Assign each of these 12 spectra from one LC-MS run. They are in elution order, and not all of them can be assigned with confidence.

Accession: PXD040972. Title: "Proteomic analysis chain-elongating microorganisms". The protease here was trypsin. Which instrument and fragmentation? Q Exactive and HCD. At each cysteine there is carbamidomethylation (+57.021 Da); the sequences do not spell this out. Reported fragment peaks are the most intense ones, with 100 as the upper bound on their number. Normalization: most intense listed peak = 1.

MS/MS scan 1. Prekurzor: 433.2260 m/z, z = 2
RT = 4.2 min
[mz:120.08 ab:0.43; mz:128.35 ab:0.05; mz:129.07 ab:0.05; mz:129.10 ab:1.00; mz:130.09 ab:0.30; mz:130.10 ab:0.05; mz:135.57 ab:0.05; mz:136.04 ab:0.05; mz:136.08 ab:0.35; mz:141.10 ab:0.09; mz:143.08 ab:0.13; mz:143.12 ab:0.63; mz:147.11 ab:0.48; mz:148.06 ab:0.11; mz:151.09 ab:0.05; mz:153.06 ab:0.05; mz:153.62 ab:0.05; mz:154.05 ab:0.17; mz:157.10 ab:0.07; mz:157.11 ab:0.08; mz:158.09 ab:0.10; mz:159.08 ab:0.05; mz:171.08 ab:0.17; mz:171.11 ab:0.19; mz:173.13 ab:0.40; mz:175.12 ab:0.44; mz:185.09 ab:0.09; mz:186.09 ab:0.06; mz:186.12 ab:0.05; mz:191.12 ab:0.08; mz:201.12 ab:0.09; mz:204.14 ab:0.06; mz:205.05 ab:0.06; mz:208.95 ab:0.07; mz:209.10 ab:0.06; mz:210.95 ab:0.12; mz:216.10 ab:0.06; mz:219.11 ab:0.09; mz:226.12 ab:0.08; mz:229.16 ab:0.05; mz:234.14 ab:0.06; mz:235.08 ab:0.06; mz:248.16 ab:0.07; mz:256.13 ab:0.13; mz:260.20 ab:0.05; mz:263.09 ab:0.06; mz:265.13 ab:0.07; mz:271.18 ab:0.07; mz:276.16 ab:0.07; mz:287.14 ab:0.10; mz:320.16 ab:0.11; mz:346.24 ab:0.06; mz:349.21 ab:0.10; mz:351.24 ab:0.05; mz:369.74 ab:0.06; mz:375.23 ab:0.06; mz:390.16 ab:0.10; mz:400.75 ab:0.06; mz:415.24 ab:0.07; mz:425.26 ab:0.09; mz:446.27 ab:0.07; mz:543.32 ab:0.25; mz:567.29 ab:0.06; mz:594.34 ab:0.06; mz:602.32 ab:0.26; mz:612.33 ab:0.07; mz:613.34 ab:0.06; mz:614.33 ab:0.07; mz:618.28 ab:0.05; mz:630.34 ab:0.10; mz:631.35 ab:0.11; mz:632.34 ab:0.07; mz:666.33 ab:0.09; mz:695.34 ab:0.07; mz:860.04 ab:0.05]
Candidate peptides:
  GIQAM[Oxidation]TTK	75%
Interpreted peaks: 147.11 y1, 248.16 y2, 349.21 y3, 695.34 y6, 171.11 b2, 129.10 y1-H2O, 130.09 y1-NH3, 143.12 a2, 271.18 a3

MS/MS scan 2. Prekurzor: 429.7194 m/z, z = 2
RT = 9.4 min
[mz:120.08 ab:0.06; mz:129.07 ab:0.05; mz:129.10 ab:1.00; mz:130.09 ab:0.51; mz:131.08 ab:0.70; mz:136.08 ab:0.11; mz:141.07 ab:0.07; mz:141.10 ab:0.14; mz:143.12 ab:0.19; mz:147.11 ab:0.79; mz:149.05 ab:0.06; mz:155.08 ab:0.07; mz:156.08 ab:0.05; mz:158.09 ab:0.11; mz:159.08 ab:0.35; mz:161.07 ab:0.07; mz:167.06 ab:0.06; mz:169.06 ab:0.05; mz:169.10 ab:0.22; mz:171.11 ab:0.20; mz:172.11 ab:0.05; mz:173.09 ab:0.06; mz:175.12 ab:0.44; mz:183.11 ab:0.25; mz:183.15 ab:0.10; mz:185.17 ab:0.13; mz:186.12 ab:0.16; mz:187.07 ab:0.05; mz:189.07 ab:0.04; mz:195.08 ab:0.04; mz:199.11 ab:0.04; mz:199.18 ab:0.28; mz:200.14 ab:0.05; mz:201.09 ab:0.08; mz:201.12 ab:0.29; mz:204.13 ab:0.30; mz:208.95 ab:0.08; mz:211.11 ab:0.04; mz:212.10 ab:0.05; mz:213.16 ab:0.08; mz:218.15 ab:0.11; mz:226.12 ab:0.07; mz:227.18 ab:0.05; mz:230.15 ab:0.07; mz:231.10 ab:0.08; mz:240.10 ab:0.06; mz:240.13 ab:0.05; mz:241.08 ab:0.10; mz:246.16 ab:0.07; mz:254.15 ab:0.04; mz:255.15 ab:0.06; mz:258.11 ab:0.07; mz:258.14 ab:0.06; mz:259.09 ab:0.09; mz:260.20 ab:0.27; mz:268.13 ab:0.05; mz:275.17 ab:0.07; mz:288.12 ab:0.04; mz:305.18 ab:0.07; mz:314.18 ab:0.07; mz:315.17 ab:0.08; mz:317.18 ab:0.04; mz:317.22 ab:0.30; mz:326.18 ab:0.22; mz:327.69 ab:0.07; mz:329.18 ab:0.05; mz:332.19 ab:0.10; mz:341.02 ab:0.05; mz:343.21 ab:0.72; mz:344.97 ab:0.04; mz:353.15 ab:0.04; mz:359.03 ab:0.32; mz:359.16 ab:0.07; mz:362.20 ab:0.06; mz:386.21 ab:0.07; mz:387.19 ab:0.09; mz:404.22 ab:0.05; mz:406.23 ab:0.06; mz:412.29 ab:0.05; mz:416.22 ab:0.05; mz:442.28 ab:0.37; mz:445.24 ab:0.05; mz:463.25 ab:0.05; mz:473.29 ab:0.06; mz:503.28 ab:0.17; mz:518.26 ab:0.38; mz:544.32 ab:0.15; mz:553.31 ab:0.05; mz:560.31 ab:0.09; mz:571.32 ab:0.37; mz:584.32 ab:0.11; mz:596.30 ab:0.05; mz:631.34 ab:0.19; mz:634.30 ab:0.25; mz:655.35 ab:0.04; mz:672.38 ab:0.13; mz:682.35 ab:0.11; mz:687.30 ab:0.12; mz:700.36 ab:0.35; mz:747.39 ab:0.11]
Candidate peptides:
  SAEEVPAR	98%
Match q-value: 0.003
Interpreted peaks: 175.12 y1, 246.16 y2, 343.21 y3, 442.28 y4, 571.32 y5, 700.36 y6, 386.21 y7++, 159.08 b2, 288.12 b3, 158.09 y1-NH3, 326.18 y3-NH3, 553.31 y5-H2O, 682.35 y6-H2O, 141.07 b2-H2O, 131.08 a2

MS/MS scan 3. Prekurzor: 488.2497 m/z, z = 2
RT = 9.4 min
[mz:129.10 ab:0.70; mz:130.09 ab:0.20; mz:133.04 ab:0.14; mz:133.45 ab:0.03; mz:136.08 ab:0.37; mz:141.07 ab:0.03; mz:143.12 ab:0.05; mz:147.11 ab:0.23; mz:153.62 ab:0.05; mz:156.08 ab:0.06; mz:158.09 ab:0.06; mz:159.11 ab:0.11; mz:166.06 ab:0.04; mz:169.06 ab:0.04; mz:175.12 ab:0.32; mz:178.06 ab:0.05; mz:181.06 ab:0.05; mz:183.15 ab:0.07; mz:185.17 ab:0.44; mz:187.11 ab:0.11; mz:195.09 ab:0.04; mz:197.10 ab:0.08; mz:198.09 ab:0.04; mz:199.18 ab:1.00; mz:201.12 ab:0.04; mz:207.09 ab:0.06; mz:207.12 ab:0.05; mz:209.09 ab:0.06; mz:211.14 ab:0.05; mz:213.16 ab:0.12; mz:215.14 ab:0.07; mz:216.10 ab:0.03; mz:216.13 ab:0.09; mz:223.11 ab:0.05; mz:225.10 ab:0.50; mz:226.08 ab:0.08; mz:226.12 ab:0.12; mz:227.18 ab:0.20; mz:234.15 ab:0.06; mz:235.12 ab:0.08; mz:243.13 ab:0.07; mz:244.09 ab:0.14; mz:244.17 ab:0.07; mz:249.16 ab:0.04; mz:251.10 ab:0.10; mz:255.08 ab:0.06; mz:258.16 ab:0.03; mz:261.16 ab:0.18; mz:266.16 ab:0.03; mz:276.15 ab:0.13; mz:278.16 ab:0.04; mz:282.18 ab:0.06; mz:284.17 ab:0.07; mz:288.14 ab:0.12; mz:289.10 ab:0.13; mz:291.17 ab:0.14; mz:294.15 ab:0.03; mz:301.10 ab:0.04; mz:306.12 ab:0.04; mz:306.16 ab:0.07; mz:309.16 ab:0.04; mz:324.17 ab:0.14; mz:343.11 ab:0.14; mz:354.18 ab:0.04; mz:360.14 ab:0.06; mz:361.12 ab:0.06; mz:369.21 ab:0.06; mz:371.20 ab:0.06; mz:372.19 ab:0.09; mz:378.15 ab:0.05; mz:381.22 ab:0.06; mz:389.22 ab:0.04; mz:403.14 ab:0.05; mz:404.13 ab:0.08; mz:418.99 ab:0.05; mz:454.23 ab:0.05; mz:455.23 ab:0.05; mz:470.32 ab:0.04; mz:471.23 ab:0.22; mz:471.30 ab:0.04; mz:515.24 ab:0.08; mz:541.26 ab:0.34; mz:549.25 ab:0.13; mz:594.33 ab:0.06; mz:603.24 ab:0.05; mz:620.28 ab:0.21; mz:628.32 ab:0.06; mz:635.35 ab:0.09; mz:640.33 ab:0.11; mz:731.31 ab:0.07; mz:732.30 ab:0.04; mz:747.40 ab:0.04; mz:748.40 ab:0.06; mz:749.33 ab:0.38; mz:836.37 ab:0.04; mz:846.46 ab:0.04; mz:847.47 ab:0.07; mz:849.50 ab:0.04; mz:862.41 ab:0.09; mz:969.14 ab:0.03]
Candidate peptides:
  LIEACQNK	99%
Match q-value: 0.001
Interpreted peaks: 147.11 y1, 261.16 y2, 389.22 y3, 549.25 y4, 620.28 y5, 749.33 y6, 862.41 y7, 227.18 b2, 129.10 y1-H2O, 130.09 y1-NH3, 371.20 y3-H2O, 372.19 y3-NH3, 731.31 y6-H2O, 732.30 y6-NH3, 199.18 a2, 343.11 internal EAC-H2O, 360.14 internal ACQ, 361.12 internal EAC, 403.14 internal CQN, 133.04 immonium C(cam)

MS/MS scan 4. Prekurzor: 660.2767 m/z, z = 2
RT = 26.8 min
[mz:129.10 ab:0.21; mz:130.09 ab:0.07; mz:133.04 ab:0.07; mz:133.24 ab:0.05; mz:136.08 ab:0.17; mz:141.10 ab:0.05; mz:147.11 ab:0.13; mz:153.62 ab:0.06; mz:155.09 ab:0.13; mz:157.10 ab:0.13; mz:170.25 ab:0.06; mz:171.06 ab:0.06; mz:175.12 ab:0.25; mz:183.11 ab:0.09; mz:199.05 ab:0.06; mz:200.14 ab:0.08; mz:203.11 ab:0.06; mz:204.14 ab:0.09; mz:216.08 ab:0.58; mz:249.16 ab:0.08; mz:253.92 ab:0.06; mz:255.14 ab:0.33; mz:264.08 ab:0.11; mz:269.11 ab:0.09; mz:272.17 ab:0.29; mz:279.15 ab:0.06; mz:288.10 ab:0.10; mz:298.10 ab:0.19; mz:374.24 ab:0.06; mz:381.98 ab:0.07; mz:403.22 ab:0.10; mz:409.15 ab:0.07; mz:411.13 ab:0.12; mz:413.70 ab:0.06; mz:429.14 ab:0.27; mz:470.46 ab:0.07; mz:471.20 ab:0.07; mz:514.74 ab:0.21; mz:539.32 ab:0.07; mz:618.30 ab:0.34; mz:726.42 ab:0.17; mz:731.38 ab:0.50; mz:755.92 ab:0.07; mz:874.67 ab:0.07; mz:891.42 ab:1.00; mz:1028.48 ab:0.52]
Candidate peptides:
  CMHCINTMPR	99%
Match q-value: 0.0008
Interpreted peaks: 175.12 y1, 272.17 y2, 403.22 y3, 618.30 y5, 731.38 y6, 891.42 y7, 1028.48 y8, 514.74 y8++, 429.14 b3, 255.14 y2-NH3, 411.13 b3-H2O, 133.04 a1, 264.08 a2, 269.11 internal MH, 298.10 internal HC

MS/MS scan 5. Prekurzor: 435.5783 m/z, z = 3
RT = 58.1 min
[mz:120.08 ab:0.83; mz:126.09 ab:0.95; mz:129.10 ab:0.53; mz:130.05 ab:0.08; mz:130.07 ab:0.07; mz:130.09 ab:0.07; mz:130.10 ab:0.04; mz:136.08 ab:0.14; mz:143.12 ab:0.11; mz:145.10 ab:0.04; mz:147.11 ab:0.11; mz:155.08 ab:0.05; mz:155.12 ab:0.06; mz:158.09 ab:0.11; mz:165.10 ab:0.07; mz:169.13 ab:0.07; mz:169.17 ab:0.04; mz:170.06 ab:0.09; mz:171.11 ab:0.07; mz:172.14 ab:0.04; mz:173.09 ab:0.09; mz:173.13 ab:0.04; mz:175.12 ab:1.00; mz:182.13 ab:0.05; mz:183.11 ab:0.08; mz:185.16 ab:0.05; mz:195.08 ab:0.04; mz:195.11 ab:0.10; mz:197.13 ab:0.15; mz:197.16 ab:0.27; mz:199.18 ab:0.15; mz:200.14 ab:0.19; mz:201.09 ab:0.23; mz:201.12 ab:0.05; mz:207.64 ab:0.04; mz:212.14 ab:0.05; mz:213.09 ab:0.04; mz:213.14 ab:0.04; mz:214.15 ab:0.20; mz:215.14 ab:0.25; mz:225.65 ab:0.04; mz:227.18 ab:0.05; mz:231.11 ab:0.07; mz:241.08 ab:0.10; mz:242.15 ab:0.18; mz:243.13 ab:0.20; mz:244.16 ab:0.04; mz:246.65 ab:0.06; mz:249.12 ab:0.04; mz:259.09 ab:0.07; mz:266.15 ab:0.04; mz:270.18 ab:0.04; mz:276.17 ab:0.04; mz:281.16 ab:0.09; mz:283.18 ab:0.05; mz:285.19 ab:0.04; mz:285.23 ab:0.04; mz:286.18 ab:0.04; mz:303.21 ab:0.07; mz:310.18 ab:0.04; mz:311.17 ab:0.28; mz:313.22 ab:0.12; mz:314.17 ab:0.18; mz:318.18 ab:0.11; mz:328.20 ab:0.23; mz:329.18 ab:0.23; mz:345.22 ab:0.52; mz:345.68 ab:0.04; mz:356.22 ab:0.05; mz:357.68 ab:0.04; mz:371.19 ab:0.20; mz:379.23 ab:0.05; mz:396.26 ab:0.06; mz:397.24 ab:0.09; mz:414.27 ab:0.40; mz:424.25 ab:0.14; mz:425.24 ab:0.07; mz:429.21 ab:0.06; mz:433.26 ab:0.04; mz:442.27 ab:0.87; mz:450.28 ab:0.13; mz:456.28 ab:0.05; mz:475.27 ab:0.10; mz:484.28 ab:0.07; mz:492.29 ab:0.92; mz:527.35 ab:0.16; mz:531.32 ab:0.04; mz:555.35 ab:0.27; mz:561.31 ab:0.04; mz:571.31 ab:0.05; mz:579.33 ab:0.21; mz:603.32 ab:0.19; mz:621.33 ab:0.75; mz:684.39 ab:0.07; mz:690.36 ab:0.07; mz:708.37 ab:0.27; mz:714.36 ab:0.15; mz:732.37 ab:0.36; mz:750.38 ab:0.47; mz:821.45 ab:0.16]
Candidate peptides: not identified

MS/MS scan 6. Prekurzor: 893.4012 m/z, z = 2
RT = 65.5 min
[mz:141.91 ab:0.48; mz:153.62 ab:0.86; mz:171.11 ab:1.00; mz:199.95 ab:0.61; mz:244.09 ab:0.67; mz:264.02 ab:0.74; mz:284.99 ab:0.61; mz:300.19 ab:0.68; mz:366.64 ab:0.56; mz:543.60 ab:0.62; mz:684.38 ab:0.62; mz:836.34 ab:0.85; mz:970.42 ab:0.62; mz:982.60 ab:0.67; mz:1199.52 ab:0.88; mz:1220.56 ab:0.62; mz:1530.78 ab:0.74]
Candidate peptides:
  ENMLVTQSETEDAYR	60%
Interpreted peaks: 970.42 y8, 1199.52 y10, 244.09 b2

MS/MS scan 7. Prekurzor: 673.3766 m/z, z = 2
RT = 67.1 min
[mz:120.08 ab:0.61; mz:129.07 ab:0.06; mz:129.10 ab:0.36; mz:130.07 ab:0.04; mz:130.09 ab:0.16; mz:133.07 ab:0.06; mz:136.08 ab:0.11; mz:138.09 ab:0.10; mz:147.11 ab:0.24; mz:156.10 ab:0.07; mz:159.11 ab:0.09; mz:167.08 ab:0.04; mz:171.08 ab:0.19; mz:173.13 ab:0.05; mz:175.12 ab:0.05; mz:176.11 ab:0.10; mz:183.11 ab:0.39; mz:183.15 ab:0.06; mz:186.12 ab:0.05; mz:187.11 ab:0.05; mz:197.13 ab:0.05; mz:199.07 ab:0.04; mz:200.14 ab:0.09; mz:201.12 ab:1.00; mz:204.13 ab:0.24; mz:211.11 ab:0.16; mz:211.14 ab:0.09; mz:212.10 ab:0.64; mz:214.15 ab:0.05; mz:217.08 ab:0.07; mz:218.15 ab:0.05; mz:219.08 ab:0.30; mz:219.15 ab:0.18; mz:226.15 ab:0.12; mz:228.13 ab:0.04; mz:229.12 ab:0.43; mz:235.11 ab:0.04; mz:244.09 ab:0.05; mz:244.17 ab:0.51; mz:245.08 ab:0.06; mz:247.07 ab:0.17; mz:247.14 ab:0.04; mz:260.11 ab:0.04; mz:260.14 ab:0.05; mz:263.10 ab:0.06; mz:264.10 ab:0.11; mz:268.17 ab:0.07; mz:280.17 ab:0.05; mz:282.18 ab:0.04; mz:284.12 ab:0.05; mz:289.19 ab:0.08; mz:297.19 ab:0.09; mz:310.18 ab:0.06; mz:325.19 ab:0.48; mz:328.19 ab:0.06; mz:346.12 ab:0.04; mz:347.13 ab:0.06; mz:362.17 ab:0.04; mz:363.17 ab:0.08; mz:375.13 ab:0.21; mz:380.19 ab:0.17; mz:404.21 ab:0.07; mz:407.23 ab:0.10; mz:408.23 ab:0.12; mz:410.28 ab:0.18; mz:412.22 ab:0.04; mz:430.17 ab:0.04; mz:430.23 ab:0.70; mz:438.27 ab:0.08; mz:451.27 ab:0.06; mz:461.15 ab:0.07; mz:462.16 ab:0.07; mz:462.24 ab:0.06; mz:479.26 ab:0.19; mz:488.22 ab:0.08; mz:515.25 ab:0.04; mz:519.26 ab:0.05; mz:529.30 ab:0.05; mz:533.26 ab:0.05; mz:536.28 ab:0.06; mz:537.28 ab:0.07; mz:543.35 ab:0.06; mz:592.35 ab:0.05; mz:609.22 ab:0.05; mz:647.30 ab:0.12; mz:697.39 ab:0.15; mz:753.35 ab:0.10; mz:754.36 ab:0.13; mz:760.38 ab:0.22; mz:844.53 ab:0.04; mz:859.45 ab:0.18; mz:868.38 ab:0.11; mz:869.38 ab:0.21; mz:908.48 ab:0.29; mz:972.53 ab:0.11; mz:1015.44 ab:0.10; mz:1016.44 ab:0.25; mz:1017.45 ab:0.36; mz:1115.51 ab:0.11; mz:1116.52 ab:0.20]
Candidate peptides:
  IPNIPNPAVPEGK	98%
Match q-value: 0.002
Interpreted peaks: 147.11 y1, 204.13 y2, 430.23 y4, 529.30 y5, 697.39 y7, 908.48 y9, 211.14 b2, 325.19 b3, 438.27 b4, 129.10 y1-H2O, 130.09 y1-NH3, 186.12 y2-H2O, 187.11 y2-NH3, 412.22 y4-H2O, 183.15 a2, 297.19 a3, 410.28 a4
Looks chimeric with: DMQLVINEDAAK (2+), giving 218.15 y2, 247.07 b2, 289.19 y3, 375.13 b3, 404.21 y4, 488.22 b4, 533.26 y5, 647.30 y6, 760.38 y7, 859.45 y8, 972.53 y9

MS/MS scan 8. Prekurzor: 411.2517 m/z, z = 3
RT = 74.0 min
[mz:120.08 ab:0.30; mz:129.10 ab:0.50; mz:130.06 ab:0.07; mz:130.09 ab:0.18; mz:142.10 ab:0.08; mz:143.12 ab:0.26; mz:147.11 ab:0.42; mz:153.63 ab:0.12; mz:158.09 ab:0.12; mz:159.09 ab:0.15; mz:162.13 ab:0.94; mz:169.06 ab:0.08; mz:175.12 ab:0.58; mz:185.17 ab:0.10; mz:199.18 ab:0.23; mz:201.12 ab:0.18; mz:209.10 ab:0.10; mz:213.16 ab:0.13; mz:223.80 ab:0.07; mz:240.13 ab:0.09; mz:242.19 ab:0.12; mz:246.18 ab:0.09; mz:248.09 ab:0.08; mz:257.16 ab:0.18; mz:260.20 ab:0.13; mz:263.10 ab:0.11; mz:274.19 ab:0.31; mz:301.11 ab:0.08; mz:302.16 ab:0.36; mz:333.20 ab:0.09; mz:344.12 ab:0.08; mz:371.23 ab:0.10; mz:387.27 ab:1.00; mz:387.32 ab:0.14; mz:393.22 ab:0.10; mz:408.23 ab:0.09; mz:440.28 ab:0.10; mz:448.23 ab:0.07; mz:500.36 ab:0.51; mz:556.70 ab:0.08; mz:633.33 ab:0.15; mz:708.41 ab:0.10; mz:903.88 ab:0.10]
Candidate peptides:
  IKEFDVIIVR	98%
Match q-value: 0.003
Interpreted peaks: 175.12 y1, 274.19 y2, 387.27 y3, 500.36 y4, 242.19 b2, 371.23 b3, 633.33 b5, 158.09 y1-NH3, 257.16 y2-NH3, 120.08 immonium F

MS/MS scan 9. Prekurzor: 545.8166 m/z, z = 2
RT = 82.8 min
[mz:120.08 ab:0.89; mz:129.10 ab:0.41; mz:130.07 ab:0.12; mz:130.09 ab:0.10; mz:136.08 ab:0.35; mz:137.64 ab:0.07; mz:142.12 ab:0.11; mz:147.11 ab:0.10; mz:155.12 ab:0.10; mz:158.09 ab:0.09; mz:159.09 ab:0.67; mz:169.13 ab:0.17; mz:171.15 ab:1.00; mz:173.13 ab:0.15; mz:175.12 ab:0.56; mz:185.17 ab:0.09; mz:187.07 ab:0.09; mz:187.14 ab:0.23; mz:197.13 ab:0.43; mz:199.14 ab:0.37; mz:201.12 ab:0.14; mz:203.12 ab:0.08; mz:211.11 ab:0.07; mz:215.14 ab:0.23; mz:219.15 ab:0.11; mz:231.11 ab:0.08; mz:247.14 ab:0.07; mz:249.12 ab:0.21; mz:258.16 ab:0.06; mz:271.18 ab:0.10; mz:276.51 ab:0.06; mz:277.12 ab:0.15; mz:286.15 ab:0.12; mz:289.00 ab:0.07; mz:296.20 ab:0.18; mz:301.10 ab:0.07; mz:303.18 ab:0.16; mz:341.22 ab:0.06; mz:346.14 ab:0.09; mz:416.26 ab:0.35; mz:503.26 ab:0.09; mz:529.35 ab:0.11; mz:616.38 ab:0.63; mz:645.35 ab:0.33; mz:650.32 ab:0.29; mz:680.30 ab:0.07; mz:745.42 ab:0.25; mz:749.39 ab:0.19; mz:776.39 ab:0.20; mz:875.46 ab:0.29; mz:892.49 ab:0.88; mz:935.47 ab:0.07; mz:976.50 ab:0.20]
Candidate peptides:
  VVFESLGALR	98%
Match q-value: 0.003
Interpreted peaks: 175.12 y1, 416.26 y4, 529.35 y5, 616.38 y6, 745.42 y7, 892.49 y8, 199.14 b2, 158.09 y1-NH3, 271.18 y2-NH3, 875.46 y8-NH3, 171.15 a2, 173.13 internal SL-CO, 201.12 internal SL, 219.15 internal VF-CO, 247.14 internal VF, 249.12 internal FE-CO, 277.12 internal FE, 120.08 immonium F

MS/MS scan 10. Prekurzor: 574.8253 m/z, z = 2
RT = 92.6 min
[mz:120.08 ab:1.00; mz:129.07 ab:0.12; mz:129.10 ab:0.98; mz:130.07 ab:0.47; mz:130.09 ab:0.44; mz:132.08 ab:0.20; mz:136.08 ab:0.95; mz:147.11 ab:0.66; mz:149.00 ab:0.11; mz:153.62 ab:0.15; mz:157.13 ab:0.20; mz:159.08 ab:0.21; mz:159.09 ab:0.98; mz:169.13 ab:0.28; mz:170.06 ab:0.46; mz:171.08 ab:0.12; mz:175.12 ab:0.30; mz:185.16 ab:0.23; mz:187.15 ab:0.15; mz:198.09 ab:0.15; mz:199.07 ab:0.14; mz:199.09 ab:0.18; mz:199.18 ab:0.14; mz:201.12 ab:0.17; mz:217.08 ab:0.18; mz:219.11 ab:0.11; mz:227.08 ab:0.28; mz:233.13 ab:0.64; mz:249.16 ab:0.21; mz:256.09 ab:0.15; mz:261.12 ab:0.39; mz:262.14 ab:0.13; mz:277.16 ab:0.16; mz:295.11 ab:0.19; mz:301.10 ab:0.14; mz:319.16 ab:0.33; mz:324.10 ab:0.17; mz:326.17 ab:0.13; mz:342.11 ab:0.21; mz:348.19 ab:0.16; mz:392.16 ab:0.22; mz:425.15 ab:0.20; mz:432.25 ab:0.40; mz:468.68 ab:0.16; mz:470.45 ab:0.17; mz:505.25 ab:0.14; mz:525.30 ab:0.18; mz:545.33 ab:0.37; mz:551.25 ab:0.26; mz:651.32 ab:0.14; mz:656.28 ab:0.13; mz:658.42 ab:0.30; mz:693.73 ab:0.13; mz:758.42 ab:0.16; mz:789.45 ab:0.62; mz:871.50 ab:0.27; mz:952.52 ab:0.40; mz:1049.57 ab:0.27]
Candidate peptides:
  VPYMIILGDK	99%
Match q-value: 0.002
Interpreted peaks: 147.11 y1, 262.14 y2, 319.16 y3, 432.25 y4, 545.33 y5, 658.42 y6, 789.45 y7, 952.52 y8, 1049.57 y9, 525.30 y9++, 129.10 y1-H2O, 130.09 y1-NH3, 169.13 a2, 392.16 internal PYM, 136.08 immonium Y

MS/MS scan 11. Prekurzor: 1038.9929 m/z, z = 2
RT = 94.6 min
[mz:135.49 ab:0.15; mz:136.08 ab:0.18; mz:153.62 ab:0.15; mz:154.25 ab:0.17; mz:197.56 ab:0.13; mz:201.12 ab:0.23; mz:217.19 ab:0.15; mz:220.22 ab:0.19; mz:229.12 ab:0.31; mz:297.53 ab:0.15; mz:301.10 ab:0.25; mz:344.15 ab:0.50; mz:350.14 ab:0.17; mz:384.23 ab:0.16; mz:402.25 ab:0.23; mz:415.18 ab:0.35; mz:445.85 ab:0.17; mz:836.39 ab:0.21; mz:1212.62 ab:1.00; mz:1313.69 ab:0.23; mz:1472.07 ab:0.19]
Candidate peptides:
  DIDAYADTPVIQEEDLNR	90%
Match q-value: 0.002
Interpreted peaks: 402.25 y3, 1212.62 y10, 229.12 b2, 344.15 b3, 415.18 b4, 384.23 y3-H2O, 201.12 a2, 350.14 internal DAY, 136.08 immonium Y

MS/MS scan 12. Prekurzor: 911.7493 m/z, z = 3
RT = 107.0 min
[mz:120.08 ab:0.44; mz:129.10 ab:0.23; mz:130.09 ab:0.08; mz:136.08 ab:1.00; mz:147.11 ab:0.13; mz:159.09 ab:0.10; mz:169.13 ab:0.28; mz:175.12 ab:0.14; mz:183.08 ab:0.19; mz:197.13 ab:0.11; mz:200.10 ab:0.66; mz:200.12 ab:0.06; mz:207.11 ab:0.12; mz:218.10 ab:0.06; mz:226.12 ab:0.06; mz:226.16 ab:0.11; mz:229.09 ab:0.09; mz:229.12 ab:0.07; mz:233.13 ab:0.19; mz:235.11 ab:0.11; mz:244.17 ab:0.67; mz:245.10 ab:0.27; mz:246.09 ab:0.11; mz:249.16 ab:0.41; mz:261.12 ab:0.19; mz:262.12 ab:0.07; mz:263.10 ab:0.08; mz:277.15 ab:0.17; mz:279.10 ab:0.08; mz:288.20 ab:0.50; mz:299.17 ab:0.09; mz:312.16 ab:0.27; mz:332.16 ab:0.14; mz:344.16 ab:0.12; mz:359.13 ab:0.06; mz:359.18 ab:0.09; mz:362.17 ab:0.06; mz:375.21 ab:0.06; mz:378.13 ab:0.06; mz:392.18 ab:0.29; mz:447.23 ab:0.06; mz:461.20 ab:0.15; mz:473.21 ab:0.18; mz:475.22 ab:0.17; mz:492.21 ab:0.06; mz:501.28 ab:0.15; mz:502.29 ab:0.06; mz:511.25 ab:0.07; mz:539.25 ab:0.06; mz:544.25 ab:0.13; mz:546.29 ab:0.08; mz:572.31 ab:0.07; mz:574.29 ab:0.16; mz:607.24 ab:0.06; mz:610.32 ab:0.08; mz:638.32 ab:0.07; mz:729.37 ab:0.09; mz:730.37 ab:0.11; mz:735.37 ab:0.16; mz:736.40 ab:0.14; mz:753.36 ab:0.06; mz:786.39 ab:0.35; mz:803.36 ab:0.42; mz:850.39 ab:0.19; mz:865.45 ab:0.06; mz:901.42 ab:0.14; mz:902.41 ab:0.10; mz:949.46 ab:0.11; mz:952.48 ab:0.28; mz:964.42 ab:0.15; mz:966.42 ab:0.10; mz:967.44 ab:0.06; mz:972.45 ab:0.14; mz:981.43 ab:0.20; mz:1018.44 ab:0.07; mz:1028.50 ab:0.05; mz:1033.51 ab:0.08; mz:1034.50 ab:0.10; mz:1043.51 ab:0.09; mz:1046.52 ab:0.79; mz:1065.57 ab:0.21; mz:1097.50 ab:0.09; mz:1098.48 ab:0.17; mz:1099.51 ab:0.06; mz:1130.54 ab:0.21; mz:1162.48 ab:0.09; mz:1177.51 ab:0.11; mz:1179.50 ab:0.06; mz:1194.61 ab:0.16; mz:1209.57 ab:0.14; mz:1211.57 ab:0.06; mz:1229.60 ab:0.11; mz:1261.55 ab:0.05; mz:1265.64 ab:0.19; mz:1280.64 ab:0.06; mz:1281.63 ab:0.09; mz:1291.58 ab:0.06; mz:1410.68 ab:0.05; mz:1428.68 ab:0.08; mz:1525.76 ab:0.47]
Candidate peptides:
  LYDFINDNPM[Oxidation]VEGYPVDYVNDPK	99%
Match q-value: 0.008
Interpreted peaks: 147.11 y1, 244.17 y2, 572.31 y5, 735.37 y6, 850.39 y7, 949.46 y8, 1046.52 y9, 1209.57 y10, 277.15 b2, 392.18 b3, 539.25 b4, 129.10 y1-H2O, 130.09 y1-NH3, 226.16 y2-H2O, 1028.50 y9-H2O, 249.16 a2, 511.25 a4, 312.16 internal PVD, 344.16 internal PM[Oxidation]V, 475.22 internal YPVD, 492.21 internal DYVN, 574.29 internal PVDYV, 120.08 immonium F, 136.08 immonium Y